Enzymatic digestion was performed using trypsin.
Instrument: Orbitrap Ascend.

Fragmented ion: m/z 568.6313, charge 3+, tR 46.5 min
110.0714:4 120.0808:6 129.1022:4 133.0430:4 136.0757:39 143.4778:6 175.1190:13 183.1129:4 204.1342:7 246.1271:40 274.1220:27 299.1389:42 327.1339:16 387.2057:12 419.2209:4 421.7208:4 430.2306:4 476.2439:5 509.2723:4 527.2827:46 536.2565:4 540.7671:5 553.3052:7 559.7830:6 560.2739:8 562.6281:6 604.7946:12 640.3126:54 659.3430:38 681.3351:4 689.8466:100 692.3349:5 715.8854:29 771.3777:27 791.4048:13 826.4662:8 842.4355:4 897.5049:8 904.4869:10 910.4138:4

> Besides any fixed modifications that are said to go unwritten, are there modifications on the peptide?
The answer is yes: carbamidomethylation on C1.

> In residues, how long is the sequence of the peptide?
The peptide has 16 residues.

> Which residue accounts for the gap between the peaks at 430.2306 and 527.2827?
With a residue mass of 97.0528, proline (P) matches the gap of 97.0521.

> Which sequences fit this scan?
{"C[Carbamidomethyl]LLPDAHASLVPPEGK": "high"}

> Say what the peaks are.
527.2827 (y5), 246.1271 (a2), 659.3430 (y13++), 715.8854 (y14++), 274.1220 (b2), 387.2057 (b3), 826.4662 (y8), 897.5049 (y9), 204.1342 (y2), 553.3052 (y11++), 562.6281 (parent-H2O+++), 129.1022 (y1-H2O), 509.2723 (y5-H2O), 430.2306 (y4), 133.0430 (a1), 110.0714 (imm H)

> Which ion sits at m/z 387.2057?
At m/z 387.2057: b3, corresponding to the first 3 residues (CLL), charge 1+.

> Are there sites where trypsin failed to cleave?
There are none.